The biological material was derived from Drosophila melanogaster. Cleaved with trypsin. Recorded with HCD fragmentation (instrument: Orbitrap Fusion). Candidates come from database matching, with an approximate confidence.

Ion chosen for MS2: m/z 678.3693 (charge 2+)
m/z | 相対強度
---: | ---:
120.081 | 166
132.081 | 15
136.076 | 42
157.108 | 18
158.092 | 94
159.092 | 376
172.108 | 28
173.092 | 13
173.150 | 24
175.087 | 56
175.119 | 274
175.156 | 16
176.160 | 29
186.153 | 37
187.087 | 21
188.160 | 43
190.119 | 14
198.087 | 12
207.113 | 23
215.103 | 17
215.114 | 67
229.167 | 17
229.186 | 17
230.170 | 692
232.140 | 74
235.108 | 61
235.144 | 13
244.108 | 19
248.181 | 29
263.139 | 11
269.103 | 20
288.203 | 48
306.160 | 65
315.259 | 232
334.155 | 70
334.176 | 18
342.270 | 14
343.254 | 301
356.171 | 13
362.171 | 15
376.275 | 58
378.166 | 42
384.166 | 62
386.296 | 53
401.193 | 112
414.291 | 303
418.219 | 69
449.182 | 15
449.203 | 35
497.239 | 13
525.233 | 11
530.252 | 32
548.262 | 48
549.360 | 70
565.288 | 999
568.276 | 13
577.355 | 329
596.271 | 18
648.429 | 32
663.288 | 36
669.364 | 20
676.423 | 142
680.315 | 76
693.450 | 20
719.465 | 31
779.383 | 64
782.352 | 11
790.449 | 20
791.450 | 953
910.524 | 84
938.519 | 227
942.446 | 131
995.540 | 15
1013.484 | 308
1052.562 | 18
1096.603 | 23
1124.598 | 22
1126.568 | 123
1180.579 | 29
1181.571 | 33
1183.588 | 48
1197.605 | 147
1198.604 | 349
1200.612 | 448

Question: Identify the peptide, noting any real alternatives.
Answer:
1) (tmt)-LAYVDFWGR (high)

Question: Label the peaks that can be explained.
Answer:
imm. F 120.081
imm. Y 136.076
y1-H2O+ 157.108
y1-NH3+ 158.092
imm. W 159.092
y1+ 175.119
int(AY-CO) 207.113
int(VD) 215.103
y2-NH3+ 215.114
tag ion 230.170
y2+ 232.140
int(AY) 235.108
int(YV-CO) 235.144
int(WG) 244.108
int(YV) 263.139
int(FW-CO) 306.160
a1+ 315.259
int(FW) 334.155
int(AYV) 334.176
b1+ 343.254
int(VDF) 362.171
int(YVD) 378.166
a2+ 386.296
y3-NH3+ 401.193
b2+ 414.291
y3+ 418.219
int(DFW) 449.182
int(AYVD) 449.203
int(YVDF) 525.233
y4-NH3+ 548.262
a3+ 549.360
y4+ 565.288
b3+ 577.355
a4+ 648.429
y5-NH3+ 663.288
prec-H2O++ 669.364
b4+ 676.423
y5+ 680.315
y6+ 779.383
b5+ 791.450
a6+ 910.524
b6+ 938.519
y7+ 942.446
y8+ 1013.484
a7+ 1096.603
b7+ 1124.598

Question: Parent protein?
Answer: Transmembrane protein 186 (Tmem186, Q059A4), residues 136 to 144.

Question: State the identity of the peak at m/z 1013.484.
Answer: The signal at m/z 1013.484 corresponds to y8+, namely the last 8 residues (AYVDFWGR), charge 1+.

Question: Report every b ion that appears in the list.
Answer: b1, b2, b3, b4, b5, b6 and b7.